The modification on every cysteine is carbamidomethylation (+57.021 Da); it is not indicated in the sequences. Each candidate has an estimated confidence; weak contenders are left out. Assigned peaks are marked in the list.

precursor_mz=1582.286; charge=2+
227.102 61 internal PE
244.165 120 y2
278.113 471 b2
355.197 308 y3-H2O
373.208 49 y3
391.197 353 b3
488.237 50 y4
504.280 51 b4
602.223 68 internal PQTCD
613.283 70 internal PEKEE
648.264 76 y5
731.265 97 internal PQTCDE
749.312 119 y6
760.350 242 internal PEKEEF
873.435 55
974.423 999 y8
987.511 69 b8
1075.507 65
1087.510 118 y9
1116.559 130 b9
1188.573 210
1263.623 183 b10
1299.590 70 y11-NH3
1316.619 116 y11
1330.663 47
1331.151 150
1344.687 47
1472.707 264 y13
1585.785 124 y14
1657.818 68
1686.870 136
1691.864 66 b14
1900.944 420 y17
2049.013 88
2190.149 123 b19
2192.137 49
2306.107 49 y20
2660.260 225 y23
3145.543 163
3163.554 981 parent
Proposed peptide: YNILPEKEEFPFALGVQTLPQTCDEPK (prob. 0.99)
Theoretical neutral mass: 3162.5584 Da | Share of listed intensity explained: 85% | Taxon: Homo sapiens

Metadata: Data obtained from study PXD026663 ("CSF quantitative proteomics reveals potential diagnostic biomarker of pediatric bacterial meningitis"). The sample comes from Homo sapiens. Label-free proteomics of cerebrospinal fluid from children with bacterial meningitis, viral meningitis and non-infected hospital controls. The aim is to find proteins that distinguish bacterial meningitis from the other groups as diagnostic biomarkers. The sample: material: cerebrospinal fluid. Protein cleavage by trypsin. The measurements were made on Q Exactive. Fragment peaks have been charge-reduced to 1+ wherever their charge could be determined.